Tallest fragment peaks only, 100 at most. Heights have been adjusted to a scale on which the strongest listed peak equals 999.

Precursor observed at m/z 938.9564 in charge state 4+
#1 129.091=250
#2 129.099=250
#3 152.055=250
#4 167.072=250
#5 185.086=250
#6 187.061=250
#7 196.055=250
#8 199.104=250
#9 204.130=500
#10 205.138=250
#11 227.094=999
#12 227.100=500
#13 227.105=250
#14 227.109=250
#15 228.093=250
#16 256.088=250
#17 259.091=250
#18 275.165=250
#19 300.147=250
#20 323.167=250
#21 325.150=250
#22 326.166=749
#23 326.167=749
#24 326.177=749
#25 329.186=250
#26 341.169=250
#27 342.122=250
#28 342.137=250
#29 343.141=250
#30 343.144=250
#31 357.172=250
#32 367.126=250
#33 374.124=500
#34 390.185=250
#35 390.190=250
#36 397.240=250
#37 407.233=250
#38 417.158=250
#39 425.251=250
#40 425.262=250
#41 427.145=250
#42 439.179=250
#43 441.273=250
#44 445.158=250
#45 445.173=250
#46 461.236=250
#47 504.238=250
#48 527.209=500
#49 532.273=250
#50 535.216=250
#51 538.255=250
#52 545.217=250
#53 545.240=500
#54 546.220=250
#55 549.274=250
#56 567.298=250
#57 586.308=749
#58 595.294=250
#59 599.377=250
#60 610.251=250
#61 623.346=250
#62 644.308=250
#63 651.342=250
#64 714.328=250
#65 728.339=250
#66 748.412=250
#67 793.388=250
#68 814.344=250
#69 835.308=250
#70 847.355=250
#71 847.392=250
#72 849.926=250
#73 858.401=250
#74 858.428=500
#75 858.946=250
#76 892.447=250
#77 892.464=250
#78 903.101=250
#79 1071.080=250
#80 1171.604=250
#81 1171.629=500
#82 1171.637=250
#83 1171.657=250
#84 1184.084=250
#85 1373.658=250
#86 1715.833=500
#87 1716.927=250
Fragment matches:
y2 204.130
y5 461.236
y6 532.273
y9 847.392
y12 1171.604
y12(2+) 586.308
y14 1373.658
y18 1715.833
y18(2+) 858.401
b4 445.158
y8-H2O 714.328
b4-H2O 427.145
b16-NH3(2+) 847.355
Sequence: ADEEM[Oxidation]GDALVKPDPEPEVVPSSASDPVKDEAAADAGK, probability 60%
Neutral mass: 3751.796 Da

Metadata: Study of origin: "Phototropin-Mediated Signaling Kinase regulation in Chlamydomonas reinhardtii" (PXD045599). The sample originates from Chlamydomonas reinhardtii. Enzyme used for proteolysis: trypsin. Instrument used: TripleTOF 5600.